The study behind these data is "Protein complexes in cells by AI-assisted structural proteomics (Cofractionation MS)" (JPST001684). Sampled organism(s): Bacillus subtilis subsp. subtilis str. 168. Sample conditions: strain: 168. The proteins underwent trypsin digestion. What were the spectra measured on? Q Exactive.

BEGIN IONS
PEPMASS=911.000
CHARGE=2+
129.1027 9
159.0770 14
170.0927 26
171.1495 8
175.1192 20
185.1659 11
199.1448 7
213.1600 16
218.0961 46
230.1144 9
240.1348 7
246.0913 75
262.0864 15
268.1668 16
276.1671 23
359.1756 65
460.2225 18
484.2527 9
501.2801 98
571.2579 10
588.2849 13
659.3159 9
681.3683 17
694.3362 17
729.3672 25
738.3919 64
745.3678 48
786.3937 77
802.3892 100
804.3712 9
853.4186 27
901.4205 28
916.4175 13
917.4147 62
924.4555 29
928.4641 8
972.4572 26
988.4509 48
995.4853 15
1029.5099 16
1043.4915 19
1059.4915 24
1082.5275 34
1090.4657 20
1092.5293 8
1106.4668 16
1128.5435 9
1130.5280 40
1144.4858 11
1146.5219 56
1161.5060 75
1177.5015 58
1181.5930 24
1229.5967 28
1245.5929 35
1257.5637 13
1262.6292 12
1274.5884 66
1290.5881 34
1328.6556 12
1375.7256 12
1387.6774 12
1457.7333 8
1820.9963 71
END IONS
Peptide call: KFAVLGLTESLMQEVR [about even]
Marked peaks:
175.1192 y1
276.1671 b2
1092.5293 y9
1245.5929 y11-NH3
1262.6292 y11
1375.7256 y12
1457.7333 y13-NH3